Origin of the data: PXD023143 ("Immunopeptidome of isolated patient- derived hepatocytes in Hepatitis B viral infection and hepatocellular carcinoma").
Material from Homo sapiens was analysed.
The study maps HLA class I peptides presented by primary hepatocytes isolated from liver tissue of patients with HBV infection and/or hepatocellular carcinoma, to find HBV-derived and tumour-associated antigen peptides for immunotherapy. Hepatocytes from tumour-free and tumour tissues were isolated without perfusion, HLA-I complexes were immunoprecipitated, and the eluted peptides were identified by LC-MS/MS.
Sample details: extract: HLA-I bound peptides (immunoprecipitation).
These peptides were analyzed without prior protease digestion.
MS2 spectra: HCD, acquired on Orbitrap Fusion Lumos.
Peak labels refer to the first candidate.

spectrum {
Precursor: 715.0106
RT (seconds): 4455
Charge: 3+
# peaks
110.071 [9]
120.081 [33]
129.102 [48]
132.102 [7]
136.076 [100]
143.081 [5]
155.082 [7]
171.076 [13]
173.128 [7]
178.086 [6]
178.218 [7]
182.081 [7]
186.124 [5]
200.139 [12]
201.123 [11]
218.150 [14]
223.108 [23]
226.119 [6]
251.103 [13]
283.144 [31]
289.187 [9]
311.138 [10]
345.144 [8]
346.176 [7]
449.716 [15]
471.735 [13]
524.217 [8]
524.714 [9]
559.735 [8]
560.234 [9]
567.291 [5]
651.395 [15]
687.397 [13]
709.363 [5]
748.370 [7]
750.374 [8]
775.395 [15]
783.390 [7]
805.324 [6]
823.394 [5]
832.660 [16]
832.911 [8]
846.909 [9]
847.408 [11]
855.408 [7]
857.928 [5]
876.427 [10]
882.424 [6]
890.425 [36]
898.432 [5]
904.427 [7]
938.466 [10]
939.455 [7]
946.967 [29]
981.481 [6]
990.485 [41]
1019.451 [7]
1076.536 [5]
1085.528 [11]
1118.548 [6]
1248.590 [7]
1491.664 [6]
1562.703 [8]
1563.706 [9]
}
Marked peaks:
218.15  y2
289.19  y3
904.43  y8
1019.45  y9
846.91  y14++
890.43  y15++
946.97  y16++
990.49  y17++
251.10  b2
200.14  y2-H2O
201.12  y2-NH3
981.48  y17-H2O++
346.18  b3-H2O
223.11  a2
120.08  imm. F
136.08  imm. Y
847.41  y14++ M+1
Candidate sequences:
  YSISQERFLDELEDEAKA: 99%
PTMs: none
Theoretical neutral mass: 2142.0117 Da
Precursor mass error: -0.8 ppm
Explained intensity: 45%
Bonds covered: 8 of 17
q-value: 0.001
Species: Homo sapiens
Order not shown by the fragments: Q5-L9, E11-E15, K17-A18